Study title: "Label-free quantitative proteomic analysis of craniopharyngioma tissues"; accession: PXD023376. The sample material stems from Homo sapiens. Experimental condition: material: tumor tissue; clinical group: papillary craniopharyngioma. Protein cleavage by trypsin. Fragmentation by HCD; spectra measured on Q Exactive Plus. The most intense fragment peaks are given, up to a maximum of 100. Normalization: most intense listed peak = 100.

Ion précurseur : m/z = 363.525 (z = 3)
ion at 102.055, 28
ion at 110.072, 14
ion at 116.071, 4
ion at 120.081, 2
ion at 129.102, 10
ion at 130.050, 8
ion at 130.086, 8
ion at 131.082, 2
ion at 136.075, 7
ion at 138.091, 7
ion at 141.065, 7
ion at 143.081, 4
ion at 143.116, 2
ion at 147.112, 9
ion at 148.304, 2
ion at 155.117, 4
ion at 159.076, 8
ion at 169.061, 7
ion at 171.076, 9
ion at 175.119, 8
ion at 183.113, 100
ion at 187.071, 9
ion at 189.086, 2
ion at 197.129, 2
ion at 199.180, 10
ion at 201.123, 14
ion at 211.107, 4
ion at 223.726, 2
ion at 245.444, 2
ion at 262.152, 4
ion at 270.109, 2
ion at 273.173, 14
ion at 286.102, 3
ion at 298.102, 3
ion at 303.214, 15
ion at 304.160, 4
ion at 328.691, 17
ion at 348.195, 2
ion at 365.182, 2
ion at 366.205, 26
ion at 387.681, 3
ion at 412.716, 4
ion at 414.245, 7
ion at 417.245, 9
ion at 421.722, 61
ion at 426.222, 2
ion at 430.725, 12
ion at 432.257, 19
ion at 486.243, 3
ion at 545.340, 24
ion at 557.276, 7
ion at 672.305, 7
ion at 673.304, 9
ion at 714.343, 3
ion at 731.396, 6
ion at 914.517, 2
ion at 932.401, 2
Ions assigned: 147.112 is y1; 303.214 is y2; 432.257 is y3; 545.340 is y4; 273.173 is y4^2; 731.396 is y6; 366.205 is y6^2; 430.725 is y7^2; 129.102 is y1-H2O; 130.086 is y1-NH3; 414.245 is y3-H2O; 328.691 is y5-H2O^2; 421.722 is y7-H2O^2; 211.107 is b2-H2O; 102.055 is a1; 201.123 is a2; 159.076 is int(EG-CO); 169.061 is int(EG-H2O); 187.071 is int(EG)
Assignment: EVEGELERK
Certainty: 99%
Runners-up: none in contention
Mods: none | Molecular formula: C45H77N13O18 | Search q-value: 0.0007 | Species: Homo sapiens | Measured neutral mass: 1087.553 Da | Residues the ladder does not order: E1-V2, G4-E5